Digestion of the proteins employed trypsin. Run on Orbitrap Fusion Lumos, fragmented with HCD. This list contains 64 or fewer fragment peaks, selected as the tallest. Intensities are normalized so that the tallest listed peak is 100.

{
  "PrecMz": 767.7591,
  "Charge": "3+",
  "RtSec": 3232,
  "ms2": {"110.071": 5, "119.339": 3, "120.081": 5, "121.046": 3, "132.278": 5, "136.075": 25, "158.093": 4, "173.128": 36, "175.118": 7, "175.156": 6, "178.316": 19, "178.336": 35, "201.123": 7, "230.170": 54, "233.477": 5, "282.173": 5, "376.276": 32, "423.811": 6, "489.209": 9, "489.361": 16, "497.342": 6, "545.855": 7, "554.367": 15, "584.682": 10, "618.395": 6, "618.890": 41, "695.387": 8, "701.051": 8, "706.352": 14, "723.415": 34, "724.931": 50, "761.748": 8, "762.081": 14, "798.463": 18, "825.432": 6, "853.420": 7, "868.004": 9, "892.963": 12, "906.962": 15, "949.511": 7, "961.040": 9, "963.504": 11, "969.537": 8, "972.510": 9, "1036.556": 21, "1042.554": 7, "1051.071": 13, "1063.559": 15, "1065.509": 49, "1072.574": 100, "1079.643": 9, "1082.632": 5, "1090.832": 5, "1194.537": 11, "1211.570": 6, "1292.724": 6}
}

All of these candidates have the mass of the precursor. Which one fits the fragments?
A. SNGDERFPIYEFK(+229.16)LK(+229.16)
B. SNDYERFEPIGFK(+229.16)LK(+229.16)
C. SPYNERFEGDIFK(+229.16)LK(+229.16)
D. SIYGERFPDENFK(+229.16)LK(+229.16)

Candidate D: SIYGERFPDENFK(+229.16)LK(+229.16). The number of matched b and y ions is 6 for A, 6 for B, 6 for C and 17 for D.

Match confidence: 0.99
Explained peaks:
y1	376.276
y2	489.361
y3(2+)	423.811
y4(2+)	497.342
y5(2+)	554.367
y6(2+)	618.890
y8(2+)	724.931
y9(2+)	798.463
y12(2+)	969.537
y13(2+)	1051.071
y13(3+)	701.051
b2	201.123
b6	706.352
b7	853.420
b9	1065.509
b10	1194.537
b13(2+)	906.962
b14(2+)	963.504
y5-NH3(2+)	545.855
y10-NH3(2+)	868.004
y12-NH3(2+)	961.040
y13-NH3(2+)	1042.554
a2	173.128
parent-H2O(3+)	761.748
parent-NH3(3+)	762.081
imm(F)	120.081
imm(Y)	136.075
cleaved tag	230.170